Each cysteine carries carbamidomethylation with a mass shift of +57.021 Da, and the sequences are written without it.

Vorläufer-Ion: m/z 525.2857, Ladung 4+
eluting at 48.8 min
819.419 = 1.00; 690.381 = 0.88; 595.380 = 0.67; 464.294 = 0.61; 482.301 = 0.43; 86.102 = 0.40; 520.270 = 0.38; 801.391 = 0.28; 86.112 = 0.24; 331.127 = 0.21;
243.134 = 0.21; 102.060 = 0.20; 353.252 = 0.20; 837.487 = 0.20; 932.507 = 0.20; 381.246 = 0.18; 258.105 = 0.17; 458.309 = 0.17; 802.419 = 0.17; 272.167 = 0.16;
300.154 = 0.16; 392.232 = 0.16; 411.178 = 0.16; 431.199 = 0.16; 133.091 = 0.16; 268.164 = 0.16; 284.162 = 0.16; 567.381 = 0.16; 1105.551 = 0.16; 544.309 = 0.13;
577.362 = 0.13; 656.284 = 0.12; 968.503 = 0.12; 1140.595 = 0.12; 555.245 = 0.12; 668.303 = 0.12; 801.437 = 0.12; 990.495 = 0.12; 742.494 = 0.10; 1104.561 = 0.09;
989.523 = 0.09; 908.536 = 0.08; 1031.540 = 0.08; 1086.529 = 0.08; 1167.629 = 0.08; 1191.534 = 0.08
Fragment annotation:
  243.134 internal-LE
  268.164 b3
  300.154 internal-GLE
  353.252 a4
  381.246 b4
  482.301 b5
  520.270 y4
  567.381 a6
  577.362 b6-H2O
  595.380 b6
  690.381 y6
  819.419 y7
  908.536 b9
  932.507 y8
  989.523 y9
  1086.529 y10-NH3
Peptide: PLGITLLEASNGLEGLEMLK
Certainty: 99%
Modified residues: none; Elemental formula: C93H160N22O30S; Explained intensity: 49%; Cleavages seen: 10 of 19; Order not fixed by the main ion series: P1-G3, L7-A9, S10-N11, G15-L16, E17-K20

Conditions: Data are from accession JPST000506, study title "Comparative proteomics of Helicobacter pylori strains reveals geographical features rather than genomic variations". Experimental condition: organism: Helicobacter pylori. Digested with trypsin.